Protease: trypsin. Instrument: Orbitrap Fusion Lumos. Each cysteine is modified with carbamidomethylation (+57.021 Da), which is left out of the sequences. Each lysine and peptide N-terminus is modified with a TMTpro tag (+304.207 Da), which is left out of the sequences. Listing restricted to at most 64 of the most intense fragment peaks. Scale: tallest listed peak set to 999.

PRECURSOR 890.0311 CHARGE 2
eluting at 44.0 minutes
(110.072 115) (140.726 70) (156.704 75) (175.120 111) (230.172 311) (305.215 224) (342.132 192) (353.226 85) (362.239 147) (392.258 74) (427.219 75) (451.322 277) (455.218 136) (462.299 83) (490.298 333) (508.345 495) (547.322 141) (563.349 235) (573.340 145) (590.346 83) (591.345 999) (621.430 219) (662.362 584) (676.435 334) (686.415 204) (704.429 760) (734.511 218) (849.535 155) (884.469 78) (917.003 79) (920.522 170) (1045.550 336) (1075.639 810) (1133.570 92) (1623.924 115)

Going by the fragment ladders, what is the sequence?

With m/z 890.0311 and charge 2+, the precursor has a neutral mass of 1778.048 Da.

Beginning at water plus a proton (19.018), read the y ions from the C-terminus:
y1 451.322: +432.304 = K(+304.21)
y2 508.345: +57.023 = G
y3 621.430: +113.085 = L/I
y4 734.511: +113.081 = L/I
y5 849.535: +115.024 = D
y7 1075.639: +226.104 = a mass that would fit E + P
Between the last y ion and the whole peptide (MH+): 703.42 = a gap (residues unknown)

b ladder from the N-terminus, baseline proton = 1.007:
b1 362.239: +361.232 = G with the terminal +304.21
b2 490.298: +128.059 = Q
b3 591.345: +101.047 = T
b4 704.429: +113.084 = L/I
b(n) 1045.550: +341.121 = a gap (residues unknown)

What the steps support is GQTL{226.104}DLLGK; they leave the rest open. Mass does not tell L from I, so L stands for either.

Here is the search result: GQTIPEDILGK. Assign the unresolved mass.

226.104 = PE (calculated 226.095)
The peptide's calculated mass is 1778.043 Da.

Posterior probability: 99%
Fragment matches:
| m/z | ion |
|---|---|
| 591.35 | b3 |
| 1075.64 | y7 |
| 704.43 | b4 |
| 508.35 | y2 |
| 1045.55 | b7 |
| 676.44 | a4 |
| 490.30 | b2 |
| 451.32 | y1 |
| 563.35 | a3 |
| 305.22 | whole tag |
| 621.43 | y3 |
| 734.51 | y4 |
| 686.42 | b4-18 |
| 342.13 | int. PED |
| 849.54 | y5 |
| 362.24 | b1 |
| 573.34 | b3-18 |
| 455.22 | int. IPED |
| 462.30 | a2 |